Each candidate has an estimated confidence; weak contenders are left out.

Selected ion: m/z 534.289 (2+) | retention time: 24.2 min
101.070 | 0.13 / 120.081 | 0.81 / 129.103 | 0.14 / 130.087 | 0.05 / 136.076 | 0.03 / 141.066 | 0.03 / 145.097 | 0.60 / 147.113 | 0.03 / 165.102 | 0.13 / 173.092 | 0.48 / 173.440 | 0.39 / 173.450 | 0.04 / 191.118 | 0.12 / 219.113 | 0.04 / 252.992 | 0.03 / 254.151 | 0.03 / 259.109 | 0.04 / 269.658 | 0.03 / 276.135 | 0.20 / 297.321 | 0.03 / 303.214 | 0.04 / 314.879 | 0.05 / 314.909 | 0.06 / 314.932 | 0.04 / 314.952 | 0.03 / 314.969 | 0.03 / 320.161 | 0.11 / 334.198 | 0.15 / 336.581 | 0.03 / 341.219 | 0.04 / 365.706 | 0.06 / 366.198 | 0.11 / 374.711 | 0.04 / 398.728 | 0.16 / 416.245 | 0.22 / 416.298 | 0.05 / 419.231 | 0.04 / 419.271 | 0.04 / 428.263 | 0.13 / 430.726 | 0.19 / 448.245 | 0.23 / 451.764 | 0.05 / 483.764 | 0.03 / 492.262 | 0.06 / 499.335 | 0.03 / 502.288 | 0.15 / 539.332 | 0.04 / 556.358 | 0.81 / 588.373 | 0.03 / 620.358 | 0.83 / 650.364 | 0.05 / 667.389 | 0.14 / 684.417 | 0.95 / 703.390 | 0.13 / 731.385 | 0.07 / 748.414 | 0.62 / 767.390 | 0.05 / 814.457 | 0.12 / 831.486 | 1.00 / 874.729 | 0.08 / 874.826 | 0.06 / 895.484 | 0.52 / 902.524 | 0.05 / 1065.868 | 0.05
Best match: TAFQGM[+15.9949]LRK
Conf.: high
Modified residues: oxidation on M6
Elemental formula: C46H78N14O13S
Monoisotopic mass: 1066.5594 Da
Bonds covered: 7 of 8
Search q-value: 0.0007
Source protein: Induced myeloid leukemia cell differentiation protein Mcl-1 (MCL1, Q07820)
Residues: 226-234
Organism: Homo sapiens
Order taken from the database: G5-M6
Annotation: 101.070 imm. Q, 120.081 imm. F, 129.103 y1-H2O, 130.087 y1-NH3, 145.097 a2, 147.113 y1, 173.092 b2, 191.118 internal AF-CO, 219.113 internal AF, 276.135 internal FQ, 303.214 y2, 320.161 b3, 366.198 y6-NH3²⁺, 374.711 y6²⁺, 416.245 y7-CH4SO²⁺, 416.298 y3, 448.245 y7²⁺, 451.764 y8-CH4SO²⁺, 483.764 y8²⁺, 499.335 y4-CH4SO, 502.288 precursor-CH4SO²⁺, 556.358 y5-CH4SO, 620.358 y5, 684.417 y6-CH4SO, 731.385 y6-NH3, 748.414 y6, 831.486 y7-CH4SO, 895.484 y7, 902.524 y8-CH4SO

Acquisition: Origin (species): Homo sapiens. Peptides analyzed as is, no protease digest. Source instrument: Orbitrap Fusion.